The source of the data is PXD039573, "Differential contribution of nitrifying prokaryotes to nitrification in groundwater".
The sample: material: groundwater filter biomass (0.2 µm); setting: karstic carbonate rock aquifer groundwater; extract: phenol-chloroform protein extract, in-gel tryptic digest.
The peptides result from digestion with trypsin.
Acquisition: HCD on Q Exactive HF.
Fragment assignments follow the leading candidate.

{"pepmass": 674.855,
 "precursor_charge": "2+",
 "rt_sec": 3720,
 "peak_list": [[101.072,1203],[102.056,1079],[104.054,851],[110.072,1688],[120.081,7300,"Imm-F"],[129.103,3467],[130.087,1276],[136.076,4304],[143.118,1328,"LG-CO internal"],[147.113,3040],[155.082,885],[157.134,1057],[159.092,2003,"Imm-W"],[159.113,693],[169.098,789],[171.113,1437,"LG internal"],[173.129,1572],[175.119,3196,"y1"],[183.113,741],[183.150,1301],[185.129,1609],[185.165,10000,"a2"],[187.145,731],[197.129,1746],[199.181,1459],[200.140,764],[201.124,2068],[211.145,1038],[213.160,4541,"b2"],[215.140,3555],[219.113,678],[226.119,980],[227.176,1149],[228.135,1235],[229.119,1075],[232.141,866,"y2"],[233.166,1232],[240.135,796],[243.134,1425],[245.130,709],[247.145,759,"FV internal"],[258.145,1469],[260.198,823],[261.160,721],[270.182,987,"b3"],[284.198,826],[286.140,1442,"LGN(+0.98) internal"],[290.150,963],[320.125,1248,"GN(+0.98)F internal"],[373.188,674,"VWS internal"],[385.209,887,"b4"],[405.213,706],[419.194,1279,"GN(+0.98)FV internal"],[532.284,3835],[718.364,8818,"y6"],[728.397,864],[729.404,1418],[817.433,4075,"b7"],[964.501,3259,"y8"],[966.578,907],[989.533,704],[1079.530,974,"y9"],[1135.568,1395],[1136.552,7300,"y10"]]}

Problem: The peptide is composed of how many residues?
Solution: 12 residues in total.

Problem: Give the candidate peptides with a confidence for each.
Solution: VLGN(+0.98)FVWSNVGR
Estimated probability: 0.99

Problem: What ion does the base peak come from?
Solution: m/z 185.165 is identified as a2, representing the first 2 residues (VL), charge 1+, minus CO.

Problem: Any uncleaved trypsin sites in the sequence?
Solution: No missed cleavages.